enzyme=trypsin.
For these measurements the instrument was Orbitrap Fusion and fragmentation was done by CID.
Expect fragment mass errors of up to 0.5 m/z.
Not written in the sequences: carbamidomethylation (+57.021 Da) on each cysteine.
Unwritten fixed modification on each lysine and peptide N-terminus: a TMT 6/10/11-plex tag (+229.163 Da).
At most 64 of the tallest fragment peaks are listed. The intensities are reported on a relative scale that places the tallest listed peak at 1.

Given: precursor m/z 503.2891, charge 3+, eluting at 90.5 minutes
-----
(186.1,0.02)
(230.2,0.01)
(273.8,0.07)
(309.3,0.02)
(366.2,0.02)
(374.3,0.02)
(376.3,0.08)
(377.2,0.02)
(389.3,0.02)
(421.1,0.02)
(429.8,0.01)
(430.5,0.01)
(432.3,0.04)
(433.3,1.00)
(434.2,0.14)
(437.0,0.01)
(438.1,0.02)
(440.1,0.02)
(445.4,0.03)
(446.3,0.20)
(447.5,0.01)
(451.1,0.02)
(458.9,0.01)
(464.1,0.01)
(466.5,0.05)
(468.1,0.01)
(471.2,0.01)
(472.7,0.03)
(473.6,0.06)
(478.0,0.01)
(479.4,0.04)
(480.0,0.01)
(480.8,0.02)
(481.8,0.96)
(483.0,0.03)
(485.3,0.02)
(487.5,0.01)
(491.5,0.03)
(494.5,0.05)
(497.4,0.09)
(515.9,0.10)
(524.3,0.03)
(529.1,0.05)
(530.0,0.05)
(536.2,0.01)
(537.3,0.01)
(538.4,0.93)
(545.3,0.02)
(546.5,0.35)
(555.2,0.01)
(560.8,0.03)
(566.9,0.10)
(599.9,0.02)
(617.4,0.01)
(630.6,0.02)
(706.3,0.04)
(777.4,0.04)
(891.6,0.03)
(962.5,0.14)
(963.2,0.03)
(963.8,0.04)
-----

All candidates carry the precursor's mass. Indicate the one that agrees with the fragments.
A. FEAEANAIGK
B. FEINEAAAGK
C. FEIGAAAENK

A, namely FEAEANAIGK.

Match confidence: 0.99
What each peak is: 376.3 -> y1 | 433.3 -> y2 | 546.5 -> y3 | 273.8 -> y3²⁺ | 366.2 -> y5²⁺ | 466.5 -> y7²⁺ | 706.3 -> b4 | 777.4 -> b5 | 389.3 -> b5²⁺ | 446.3 -> b6²⁺ | 962.5 -> b7 | 481.8 -> b7²⁺ | 538.4 -> b8²⁺ | 472.7 -> b7-H2O²⁺ | 497.4 -> parent-H2O³⁺ | 434.2 -> y2 M+1